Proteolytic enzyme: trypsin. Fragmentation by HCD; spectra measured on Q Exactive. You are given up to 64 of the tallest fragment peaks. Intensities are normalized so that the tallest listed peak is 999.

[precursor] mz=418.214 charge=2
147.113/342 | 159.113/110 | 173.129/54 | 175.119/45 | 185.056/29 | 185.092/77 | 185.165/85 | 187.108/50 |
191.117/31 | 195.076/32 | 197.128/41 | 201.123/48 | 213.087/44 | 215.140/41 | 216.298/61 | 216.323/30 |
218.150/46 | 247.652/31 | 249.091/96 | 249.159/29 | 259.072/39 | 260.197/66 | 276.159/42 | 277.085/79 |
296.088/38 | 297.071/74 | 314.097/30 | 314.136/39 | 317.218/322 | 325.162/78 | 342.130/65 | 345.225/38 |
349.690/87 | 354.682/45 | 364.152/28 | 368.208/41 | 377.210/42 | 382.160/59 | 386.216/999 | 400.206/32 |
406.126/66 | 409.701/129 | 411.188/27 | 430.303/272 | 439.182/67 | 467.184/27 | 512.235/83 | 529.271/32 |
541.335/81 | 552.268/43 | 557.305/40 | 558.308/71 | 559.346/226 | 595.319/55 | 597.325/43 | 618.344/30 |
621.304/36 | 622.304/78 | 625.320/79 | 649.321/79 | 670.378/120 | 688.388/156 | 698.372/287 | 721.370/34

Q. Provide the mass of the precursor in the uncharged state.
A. That works out to 834.413 Da: (m/z − 1.00728) × 2.

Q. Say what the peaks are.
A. y1 +K = 147.113; y2 +L = 260.197; y3 +G = 317.218; y4 +I = 430.303; y5 +E = 559.346; y6 +E = 688.388; b2 +M[+15.9949]E = 277.085; b3 +E = 406.126; y5-H2O = 541.335; y6-H2O = 670.378; b2-CH4SO = 213.087; b2-H2O = 259.072; b3-CH4SO = 342.130; b5-CH4SO = 512.235; b6-CH4SO = 625.320; a2 = 249.091; precursor-CH4SO++ = 386.216; precursor-NH3++ = 409.701

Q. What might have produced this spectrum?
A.
  M[+15.9949]EEIGLK (0.99)